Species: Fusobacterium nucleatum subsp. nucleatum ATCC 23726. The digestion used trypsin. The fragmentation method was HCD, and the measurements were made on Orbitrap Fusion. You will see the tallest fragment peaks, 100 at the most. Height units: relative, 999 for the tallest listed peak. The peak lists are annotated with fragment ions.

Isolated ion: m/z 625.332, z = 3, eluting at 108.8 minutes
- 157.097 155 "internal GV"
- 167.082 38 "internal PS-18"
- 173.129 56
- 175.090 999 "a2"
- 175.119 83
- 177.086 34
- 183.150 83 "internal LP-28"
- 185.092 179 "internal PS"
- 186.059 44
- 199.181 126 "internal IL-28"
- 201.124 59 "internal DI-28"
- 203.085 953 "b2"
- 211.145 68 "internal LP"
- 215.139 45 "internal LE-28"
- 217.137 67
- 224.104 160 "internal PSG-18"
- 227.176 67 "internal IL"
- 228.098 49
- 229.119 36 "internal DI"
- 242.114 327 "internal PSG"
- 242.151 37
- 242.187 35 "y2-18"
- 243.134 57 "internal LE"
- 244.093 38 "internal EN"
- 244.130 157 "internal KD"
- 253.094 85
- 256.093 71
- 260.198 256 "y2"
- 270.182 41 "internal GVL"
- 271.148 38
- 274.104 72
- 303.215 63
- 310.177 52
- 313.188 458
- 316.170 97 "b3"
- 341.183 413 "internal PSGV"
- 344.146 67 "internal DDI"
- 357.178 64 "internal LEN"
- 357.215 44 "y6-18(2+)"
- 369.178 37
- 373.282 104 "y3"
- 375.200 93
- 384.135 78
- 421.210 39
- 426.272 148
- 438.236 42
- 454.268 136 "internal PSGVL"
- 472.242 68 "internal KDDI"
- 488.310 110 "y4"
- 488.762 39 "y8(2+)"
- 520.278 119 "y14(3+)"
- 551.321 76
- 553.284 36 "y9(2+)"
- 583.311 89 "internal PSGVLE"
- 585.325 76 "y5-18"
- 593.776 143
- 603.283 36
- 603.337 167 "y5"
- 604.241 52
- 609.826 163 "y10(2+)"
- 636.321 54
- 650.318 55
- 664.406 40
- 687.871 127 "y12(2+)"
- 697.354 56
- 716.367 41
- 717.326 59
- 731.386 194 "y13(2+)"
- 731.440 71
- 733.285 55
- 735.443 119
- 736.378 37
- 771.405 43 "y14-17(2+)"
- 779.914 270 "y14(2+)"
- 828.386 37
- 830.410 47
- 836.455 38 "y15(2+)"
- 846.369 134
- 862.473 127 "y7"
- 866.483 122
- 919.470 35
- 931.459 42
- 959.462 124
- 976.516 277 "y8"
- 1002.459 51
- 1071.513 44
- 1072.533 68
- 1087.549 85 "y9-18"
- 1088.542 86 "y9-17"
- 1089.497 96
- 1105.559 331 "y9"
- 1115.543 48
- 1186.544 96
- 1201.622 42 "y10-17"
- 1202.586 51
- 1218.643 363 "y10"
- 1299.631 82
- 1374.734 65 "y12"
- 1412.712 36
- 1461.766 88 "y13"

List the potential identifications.
AMLPSGVLENMKDDILK
ID confidence: 99%